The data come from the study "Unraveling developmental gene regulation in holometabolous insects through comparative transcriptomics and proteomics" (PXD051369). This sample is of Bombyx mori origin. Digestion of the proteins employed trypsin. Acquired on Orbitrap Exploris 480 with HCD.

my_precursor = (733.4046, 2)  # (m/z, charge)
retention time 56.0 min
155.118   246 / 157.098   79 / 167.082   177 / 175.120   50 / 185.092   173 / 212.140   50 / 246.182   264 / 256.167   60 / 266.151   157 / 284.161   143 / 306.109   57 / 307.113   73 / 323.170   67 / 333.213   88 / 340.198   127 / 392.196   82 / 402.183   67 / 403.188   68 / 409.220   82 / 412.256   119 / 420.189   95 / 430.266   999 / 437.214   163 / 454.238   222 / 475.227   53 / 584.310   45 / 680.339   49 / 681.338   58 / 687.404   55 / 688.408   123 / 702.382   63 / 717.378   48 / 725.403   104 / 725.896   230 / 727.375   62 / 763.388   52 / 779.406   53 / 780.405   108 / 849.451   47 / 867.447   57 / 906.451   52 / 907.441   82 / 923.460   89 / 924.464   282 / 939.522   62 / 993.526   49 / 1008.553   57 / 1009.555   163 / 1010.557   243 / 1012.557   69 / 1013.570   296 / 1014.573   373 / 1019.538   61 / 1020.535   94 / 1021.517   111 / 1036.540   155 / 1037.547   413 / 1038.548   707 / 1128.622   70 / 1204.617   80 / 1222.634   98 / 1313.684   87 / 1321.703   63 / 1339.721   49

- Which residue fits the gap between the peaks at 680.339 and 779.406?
  The match is valine (V): gap 99.067, residue mass 99.068.

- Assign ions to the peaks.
  246.182 y2 +VK, 333.213 y3 +S, 430.266 y4 +P, 687.404 y7 +SGI, 1012.557 y10 +PEV, 155.118 b1 +[Delta:H(2)C(2)]-K, 212.140 b2 +G, 340.198 b3 +Q, 454.238 b4 +N, 680.339 b6 +PE, 779.406 b7 +V, 923.460 b9 +SG, 1036.540 b10 +I, 412.256 y4-H2O, 323.170 b3-NH3, 437.214 b4-NH3, 1008.553 a10, 266.151 internal-PSV-H2O, 284.161 internal-PSV

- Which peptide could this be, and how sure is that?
  [Delta:H(2)C(2)]-KGQNPEVSGIPSVK
Assignment confidence: 90%
Alternatives: n/a

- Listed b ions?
  b1, b2, b3, b4, b6, b7, b9 and b10.

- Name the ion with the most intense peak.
  The ion at m/z 430.266 is y4, corresponding to the last 4 residues (PSVK), charge 1+.

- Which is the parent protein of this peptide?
  Vitellogenin (VG, Q27309), residues 1759 to 1772; it is shared, with other genes numbering 1.

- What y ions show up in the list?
  y2, y3, y4, y7 and y10.